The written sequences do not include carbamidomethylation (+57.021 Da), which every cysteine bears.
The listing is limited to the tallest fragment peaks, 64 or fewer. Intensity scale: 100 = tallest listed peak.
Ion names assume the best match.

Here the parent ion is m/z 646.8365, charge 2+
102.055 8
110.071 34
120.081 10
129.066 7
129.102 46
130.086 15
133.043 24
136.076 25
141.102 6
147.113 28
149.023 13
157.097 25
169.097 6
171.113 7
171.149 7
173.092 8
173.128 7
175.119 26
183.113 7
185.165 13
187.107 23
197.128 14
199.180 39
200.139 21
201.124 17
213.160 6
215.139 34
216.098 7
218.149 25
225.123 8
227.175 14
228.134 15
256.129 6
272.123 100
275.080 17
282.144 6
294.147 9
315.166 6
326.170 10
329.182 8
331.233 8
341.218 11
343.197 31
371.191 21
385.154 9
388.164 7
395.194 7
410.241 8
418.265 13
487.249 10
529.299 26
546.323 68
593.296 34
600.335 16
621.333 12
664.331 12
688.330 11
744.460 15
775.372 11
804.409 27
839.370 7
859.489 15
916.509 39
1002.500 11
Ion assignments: 147.11: y1 +K | 839.37: y7 | 227.18: b2 +II | 341.22: b3 +N | 129.10: y1-H2O | 130.09: y1-NH3 | 775.37: y7-CH4SO | 1002.50: y9-CH4SO | 199.18: a2 | 110.07: immonium H | 136.08: immonium Y
Putative peptide: IINLSSM(ox)AHYK
Assignment confidence: 0.90
Mods: oxidation on M7
Intensity explained: 21%
Bond coverage: 4 of 10
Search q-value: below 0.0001
Source protein: Retinol dehydrogenase 12 (A0A3Q0KVF6)
Residues: 175-185
Species: Schistosoma mansoni

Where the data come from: In terms of species, the sample is from Schistosoma mansoni. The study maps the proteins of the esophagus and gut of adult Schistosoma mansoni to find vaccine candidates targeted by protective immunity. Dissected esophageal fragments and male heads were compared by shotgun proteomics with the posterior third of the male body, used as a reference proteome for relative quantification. Recorded for this sample: material: male head; time: adult, 45 days after mouse infection; sex: male. Peptides were generated by digestion with trypsin.